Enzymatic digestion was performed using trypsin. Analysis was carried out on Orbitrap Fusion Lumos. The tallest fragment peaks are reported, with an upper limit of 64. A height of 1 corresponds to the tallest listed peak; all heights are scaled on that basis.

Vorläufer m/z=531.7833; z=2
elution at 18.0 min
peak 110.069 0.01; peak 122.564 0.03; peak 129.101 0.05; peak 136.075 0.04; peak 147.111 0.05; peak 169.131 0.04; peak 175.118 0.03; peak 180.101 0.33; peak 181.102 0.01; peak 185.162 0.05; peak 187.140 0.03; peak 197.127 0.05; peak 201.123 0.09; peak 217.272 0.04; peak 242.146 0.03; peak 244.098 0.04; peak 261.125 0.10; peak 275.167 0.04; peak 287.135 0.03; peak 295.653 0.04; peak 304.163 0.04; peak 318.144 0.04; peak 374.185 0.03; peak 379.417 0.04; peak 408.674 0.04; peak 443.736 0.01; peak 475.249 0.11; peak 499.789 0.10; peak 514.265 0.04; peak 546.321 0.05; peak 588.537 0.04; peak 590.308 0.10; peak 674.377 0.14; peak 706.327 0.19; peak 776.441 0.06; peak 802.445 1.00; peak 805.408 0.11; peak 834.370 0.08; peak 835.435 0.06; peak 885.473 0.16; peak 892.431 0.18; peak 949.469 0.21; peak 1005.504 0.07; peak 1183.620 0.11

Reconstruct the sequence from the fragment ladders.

The precursor m/z of 531.7833 at charge 2+ translates to a neutral mass of 1061.552 Da.

In the y series, reading runs from the C-terminus and begins at water plus a proton (19.018):
y1 147.111: +128.093 = K
y2 275.167: +128.056 = Q
y? 546.321: +271.154 = an unread stretch
y? 674.377: +128.056 = Q
y? 802.445: +128.068 = a gap (could be Q, or A + G, in either order)
y? 949.469: +147.024 = M(+15.99)
Subtract the last y ion from the whole peptide (MH+): 113.09 = L/I

Starting from a proton (1.007), the b series reads from the N-terminus:
b2 261.125: +260.118 = a gap (could be L/I + M(+15.99), or P + Y, in either order)
b3 318.144: +57.019 = G

b 318.144 plus y 674.377 differs from the neutral mass plus two protons by 71.05 = A

These singly charged ions give only part of the sequence: LM(+15.99)GAQ[gap 271.154]QK. L = Leu or Ile.

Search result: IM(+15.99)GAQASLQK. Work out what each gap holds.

The gap of 271.154 is ASL, calculated 271.153.
Calculated mass 1061.554 Da; observed 1061.552 Da.

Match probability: 0.99
What each peak is: y1-H2O at 129.101 | y1 at 147.111 | b2-CH4SO at 197.127 | SL internal at 201.123 | LQ internal at 242.146 | b2 at 261.125 | y2 at 275.167 | QAS internal at 287.135 | b3 at 318.144 | y5 at 546.321 | y6 at 674.377 | y8 at 802.445 | y9-CH4SO at 885.473 | y9 at 949.469